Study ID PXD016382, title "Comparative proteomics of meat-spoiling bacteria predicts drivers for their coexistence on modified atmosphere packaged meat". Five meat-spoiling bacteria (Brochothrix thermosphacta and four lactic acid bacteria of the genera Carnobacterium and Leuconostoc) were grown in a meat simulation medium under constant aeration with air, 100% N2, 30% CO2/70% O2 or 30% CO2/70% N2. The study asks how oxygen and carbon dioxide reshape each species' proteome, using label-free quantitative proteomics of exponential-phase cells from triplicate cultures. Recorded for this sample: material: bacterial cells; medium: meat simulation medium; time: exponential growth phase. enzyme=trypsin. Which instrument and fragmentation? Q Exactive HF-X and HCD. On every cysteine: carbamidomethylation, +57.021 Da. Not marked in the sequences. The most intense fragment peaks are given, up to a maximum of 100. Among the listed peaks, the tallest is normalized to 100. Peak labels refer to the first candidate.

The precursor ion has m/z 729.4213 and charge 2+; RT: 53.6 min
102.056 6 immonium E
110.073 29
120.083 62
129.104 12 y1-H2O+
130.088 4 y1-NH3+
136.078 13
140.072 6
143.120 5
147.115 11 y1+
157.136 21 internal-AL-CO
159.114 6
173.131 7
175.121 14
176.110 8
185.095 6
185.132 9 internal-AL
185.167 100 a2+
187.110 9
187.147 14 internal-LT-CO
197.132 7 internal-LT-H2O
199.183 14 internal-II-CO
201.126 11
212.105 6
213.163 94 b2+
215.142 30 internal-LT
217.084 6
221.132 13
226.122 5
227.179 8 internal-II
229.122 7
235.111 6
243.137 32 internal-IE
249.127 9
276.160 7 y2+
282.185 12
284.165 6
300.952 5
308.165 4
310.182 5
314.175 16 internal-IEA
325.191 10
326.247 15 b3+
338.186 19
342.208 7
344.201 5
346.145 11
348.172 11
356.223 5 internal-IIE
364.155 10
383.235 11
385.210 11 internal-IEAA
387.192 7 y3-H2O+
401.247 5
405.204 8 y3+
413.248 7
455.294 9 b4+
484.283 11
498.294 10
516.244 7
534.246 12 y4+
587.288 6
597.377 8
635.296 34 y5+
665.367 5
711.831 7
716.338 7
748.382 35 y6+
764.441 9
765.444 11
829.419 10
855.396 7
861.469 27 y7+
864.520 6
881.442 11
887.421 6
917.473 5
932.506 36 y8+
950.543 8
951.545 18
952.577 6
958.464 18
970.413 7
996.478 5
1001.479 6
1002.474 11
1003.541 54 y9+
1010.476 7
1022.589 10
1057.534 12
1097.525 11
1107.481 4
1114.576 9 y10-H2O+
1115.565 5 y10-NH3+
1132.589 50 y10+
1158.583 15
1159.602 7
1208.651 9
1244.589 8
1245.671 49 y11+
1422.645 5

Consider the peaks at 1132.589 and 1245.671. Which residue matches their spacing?
The interval measures 113.082 and matches leucine or isoleucine (L/I), residue mass 113.084.

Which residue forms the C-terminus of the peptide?
Lysine, i.e. K.

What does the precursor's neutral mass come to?
The m/z less the proton mass (1.00728), all multiplied by 2, is 1456.828 Da.

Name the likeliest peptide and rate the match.
1) VIIEAALLTEEEK [99%]
Likely also present: FTDAASVVIVDYR/2 at m/z 728.39, with 175.121 (y1+) | 249.127 (b2+) | 338.186 (y2+) | 364.155 (b3+) | 665.367 (y5+) | 764.441 (y6+) | 950.543 (y8+)